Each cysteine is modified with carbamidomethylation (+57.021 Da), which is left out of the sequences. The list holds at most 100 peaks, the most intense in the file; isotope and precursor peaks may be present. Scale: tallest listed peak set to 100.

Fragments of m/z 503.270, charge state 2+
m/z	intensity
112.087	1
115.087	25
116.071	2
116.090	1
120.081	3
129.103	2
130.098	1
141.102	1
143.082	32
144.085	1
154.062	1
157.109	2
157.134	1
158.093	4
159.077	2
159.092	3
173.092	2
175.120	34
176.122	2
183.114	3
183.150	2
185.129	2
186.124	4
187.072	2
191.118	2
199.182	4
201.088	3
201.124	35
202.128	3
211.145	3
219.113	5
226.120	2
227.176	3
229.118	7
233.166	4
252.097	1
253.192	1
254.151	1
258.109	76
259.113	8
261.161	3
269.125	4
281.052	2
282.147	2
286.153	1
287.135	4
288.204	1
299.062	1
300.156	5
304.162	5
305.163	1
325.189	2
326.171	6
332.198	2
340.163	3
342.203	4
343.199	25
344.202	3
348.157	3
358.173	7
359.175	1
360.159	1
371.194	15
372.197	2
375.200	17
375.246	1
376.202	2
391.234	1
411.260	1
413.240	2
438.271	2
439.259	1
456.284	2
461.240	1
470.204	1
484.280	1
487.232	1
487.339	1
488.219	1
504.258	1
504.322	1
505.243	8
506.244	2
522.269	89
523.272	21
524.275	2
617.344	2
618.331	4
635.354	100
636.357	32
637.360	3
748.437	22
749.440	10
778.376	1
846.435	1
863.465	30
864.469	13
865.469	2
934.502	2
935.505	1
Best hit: AADIIFAER - strong, 90%
PTMs: none
Monoisotopic mass: 1004.5291 Da
Backbone bonds with an ion: 8 of 8
Protein: Histone-lysine N-methyltransferase SMYD1 (SMYD1, Q8NB12)
Taxon: Homo sapiens
Residues the ladder does not order: none
Ion assignments: y1 at 175.12, y2 at 304.16, y3 at 375.20, y4 at 522.27, y5 at 635.35, y6 at 748.44, y7 at 863.47, y8 at 934.50, b2 at 143.08, b3 at 258.11, b4 at 371.19, b5 at 484.28, y1-H2O at 157.11, y1-NH3 at 158.09, y2-H2O at 286.15, y2-NH3 at 287.14, y3-NH3 at 358.17, y4-H2O at 504.26, y4-NH3 at 505.24, y5-H2O at 617.34, y5-NH3 at 618.33, y7-NH3 at 846.44, a2 at 115.09, a4 at 343.20, a5 at 456.28, int(AD-CO) at 159.08, int(AE-CO) at 173.09, int(AD) at 187.07, int(FA-CO) at 191.12, int(II-CO) at 199.18, int(AE) at 201.09, int(DI-CO) at 201.12, int(FA) at 219.11, int(II) at 227.18, int(DI) at 229.12, int(IF-CO) at 233.17, int(IF) at 261.16, int(ADI) at 300.16, int(IFA) at 332.20, int(DII) at 342.20, int(FAE) at 348.16, int(ADII) at 413.24, int(IFAE) at 461.24, immonium R-NH3 at 112.09, immonium F at 120.08, a2 M+1 at 116.09, b2 M+1 at 144.09, y1 M+1 at 176.12, int(DI-CO) M+1 at 202.13, b3 M+1 at 259.11, y2 M+1 at 305.16, a4 M+1 at 344.20, y3-NH3 M+1 at 359.18, b4 M+1 at 372.20, y3 M+1 at 376.20, y4-NH3 M+1 at 506.24, y4 M+1 at 523.27, y4 M+2 at 524.28, y5 M+1 at 636.36, y5 M+2 at 637.36, y6 M+1 at 749.44, y7 M+1 at 864.47, y7 M+2 at 865.47, y8 M+1 at 935.51

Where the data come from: Source species: Homo sapiens. Note that fragmentation was by HCD.